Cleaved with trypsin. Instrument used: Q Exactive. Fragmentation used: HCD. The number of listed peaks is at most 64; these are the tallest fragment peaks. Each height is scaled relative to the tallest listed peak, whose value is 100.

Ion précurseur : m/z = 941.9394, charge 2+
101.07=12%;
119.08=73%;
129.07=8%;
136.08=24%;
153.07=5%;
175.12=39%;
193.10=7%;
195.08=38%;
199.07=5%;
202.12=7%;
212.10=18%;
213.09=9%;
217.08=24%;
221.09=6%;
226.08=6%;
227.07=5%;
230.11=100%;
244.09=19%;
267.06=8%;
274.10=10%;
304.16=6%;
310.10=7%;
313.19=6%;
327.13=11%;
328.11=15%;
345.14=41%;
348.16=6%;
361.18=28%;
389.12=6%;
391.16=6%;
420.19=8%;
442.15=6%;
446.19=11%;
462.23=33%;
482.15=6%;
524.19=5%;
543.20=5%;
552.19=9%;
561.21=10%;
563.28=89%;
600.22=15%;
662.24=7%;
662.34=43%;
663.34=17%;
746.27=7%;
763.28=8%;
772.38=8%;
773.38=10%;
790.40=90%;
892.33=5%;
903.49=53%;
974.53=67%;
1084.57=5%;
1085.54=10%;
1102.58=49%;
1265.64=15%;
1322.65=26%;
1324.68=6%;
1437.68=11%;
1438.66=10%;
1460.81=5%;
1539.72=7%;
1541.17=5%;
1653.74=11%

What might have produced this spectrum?
TQDTDGYQAIQVTTGER (99%)

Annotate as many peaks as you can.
{"101.07": "immonium Q", "136.08": "immonium Y", "175.12": "y1", "193.10": "internal-GY-CO", "199.07": "internal-DT-H2O", "202.12": "a2", "212.10": "b2-H2O", "213.09": "b2-NH3", "217.08": "internal-DT", "221.09": "internal-GY", "230.11": "b2", "244.09": "internal-QD", "274.10": "internal-TDG", "304.16": "y2", "313.19": "internal-QAI", "327.13": "b3-H2O", "328.11": "b3-NH3", "345.14": "b3", "361.18": "y3", "420.19": "internal-GYQA", "446.19": "b4", "462.23": "y4", "543.20": "b5-H2O", "561.21": "b5", "563.28": "y5", "600.22": "b6-H2O", "662.34": "y6", "763.28": "b7-H2O", "772.38": "y7-H2O", "773.38": "y7-NH3", "790.40": "y7", "892.33": "b8-NH3", "903.49": "y8", "974.53": "y9", "1084.57": "y10-H2O", "1102.58": "y10", "1265.64": "y11", "1437.68": "y13"}

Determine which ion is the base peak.
m/z 230.11 is labelled b2, which refers to the first 2 residues (TQ), charge 1+.

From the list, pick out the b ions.
b2, b3, b4 and b5.

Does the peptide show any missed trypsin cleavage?
Missed sites: 0.